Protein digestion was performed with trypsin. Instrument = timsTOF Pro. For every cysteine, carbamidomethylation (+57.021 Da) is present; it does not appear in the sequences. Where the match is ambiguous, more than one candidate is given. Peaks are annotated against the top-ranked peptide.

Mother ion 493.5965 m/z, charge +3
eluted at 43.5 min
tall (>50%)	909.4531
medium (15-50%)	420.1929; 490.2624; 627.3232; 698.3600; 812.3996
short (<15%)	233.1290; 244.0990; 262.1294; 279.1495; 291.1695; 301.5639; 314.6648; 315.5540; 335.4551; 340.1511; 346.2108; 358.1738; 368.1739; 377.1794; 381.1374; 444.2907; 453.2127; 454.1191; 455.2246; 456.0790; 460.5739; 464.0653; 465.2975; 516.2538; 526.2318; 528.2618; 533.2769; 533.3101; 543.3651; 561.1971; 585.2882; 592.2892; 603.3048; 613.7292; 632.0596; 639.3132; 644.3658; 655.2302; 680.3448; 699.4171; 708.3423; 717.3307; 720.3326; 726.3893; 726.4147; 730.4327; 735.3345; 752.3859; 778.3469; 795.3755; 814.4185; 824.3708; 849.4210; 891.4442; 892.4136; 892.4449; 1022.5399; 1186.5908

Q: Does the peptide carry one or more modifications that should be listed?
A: No, there is none to report.

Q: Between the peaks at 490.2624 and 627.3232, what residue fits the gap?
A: The residue matching the gap of 137.0608 is histidine (H), residue mass 137.0589.

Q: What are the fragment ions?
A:
| m/z | ion |
|---|---|
| 377.18 | y3 +SDR |
| 490.26 | y4 +L |
| 627.32 | y5 +H |
| 698.36 | y6 +A |
| 812.40 | y7 +N |
| 909.45 | y8 +P |
| 455.22 | y8++ |
| 1022.54 | y9 +L |
| 460.57 | y12+++ +PPY |
| 680.34 | y6-H2O |
| 795.38 | y7-NH3 |
| 891.44 | y8-H2O |
| 358.17 | int. PPY |
| 453.21 | int. HLSD |

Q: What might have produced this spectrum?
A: VPPYLPNAHLSDR, very high